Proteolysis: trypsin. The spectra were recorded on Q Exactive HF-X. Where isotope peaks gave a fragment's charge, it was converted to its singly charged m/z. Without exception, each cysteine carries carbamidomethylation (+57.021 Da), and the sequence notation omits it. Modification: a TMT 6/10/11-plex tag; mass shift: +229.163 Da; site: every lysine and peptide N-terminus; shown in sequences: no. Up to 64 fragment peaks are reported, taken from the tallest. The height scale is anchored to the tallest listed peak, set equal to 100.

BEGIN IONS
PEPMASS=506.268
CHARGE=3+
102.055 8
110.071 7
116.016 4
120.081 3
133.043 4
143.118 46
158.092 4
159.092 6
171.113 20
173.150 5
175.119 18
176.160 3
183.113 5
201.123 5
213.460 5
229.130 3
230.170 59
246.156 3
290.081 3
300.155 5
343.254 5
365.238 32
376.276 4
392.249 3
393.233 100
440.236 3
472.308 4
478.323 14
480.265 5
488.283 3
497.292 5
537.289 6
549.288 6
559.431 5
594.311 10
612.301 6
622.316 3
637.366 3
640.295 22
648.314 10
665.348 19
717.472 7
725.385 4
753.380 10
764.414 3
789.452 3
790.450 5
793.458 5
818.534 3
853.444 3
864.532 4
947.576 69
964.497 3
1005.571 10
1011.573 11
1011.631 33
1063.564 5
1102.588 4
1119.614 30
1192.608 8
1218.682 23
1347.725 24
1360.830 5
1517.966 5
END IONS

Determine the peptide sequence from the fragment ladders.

A precursor at m/z 506.268 with charge 3+ means a neutral mass of 1515.782 Da.

From the C-terminus, the y series, with water plus one proton (19.018) as its origin:
y1 175.119: +156.101 = R
y3 440.236: +265.117 = perhaps H + Q (order unknown)
y4 537.289: +97.053 = P
y5 594.311: +57.022 = G
y6 665.348: +71.037 = A
y7 764.414: +99.066 = V
Gap between the last y ion and the whole peptide (MH+): 752.38 = unidentified residues

b series, N-terminal end first, starting from the mass of a proton (1.007):
b1 393.233: +392.226 = Y with the terminal +229.16
b2 480.265: +87.032 = S
b3 640.295: +160.030 = C(+57.02)
b4 753.380: +113.085 = L/I

So far the sequence reads YSCLVAGP[265.117]R, with masses in place of the unread parts. L is written for L/I.

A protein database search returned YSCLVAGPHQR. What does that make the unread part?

HQ accounts for the 265.117 gap (calc. 265.117).
Calculated mass 1515.782 Da; observed 1515.782 Da.

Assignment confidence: 0.99
Labelled peaks:
110.071	immonium H
133.043	immonium C(cam)
158.092	y1-NH3
175.119	y1
230.170	intact tag
365.238	a1
393.233	b1
440.236	y3
480.265	b2
537.289	y4
594.311	y5
612.301	a3
640.295	b3
648.314	y6-NH3
665.348	y6
725.385	a4
753.380	b4
764.414	y7